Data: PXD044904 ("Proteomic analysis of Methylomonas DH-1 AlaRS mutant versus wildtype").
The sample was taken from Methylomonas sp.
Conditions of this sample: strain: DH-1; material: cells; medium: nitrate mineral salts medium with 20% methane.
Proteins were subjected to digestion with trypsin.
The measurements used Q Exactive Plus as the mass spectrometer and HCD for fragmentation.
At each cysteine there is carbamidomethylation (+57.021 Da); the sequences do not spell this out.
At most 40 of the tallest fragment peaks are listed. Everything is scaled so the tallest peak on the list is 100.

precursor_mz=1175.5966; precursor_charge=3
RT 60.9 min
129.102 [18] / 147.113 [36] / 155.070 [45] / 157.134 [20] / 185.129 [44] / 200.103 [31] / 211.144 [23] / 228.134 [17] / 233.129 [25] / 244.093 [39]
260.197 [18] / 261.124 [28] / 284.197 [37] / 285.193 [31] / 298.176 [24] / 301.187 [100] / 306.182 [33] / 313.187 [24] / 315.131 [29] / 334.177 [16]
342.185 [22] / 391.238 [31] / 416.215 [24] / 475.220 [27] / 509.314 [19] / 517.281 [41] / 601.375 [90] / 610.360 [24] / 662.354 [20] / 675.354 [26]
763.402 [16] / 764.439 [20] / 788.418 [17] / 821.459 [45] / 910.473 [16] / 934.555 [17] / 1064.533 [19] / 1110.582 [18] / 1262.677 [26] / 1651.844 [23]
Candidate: ALDSLDFDQTVALADKVAPYVDIFEIGTPCIK (fairly high, 90%)
Cleavages seen: 6 of 31; Measured neutral mass: 3523.768 Da; Specificity: one end was not made by the enzyme
Fragment assignments: y1-H2O 129.10, y1 147.11, a2 157.13, b2 185.13, y2 260.20, internal-VAL 284.20, internal-PYVD 475.22, y4 517.28, y6 675.35, y14 1651.84